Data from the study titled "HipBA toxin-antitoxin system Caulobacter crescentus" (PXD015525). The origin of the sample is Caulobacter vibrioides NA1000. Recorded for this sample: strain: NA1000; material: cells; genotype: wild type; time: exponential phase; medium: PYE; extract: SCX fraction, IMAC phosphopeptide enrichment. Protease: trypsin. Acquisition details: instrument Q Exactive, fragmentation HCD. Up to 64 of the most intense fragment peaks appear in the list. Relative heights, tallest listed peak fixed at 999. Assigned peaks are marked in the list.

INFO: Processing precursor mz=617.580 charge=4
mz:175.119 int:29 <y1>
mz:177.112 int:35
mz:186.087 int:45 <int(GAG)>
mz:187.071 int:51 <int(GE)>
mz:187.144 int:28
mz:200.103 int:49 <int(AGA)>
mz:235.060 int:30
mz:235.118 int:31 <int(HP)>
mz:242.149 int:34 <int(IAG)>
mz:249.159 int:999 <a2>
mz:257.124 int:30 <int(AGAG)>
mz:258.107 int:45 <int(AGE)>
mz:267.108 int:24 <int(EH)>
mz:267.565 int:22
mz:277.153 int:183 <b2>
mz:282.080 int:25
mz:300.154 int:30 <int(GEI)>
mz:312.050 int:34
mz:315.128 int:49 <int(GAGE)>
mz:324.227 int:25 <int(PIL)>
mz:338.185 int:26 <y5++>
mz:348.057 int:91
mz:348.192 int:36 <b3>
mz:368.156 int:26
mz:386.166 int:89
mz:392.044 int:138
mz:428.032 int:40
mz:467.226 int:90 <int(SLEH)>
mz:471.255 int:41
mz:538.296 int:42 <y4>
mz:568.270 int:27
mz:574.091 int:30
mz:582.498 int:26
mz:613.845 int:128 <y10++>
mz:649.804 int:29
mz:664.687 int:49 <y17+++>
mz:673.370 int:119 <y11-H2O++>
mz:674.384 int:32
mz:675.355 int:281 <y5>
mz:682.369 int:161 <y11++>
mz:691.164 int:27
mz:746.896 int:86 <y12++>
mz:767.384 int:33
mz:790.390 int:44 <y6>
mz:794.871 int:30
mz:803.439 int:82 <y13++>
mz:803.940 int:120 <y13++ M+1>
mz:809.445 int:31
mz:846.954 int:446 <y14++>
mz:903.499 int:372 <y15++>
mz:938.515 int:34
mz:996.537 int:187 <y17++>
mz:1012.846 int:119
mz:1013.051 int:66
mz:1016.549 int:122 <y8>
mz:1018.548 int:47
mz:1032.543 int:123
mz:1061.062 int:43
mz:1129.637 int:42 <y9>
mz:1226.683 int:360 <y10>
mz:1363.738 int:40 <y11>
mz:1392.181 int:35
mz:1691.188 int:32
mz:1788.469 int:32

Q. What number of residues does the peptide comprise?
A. Number of residues: 22.

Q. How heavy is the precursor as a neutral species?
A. Multiplying (m/z − 1.00728) by 4 gives a neutral mass of 2466.291 Da.

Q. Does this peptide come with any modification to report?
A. No, there is none to report.

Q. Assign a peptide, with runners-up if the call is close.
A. YIAGAGEISLEHPILLDHYLSR (confidence 0.99)

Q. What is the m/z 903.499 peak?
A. m/z 903.499 is assigned as y15++, that is, the last 15 residues (ISLEHPILLDHYLSR), charge 2+.

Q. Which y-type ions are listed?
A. y1, y4, y5, y6, y8, y9, y10, y11, y12, y13, y14, y15 and y17.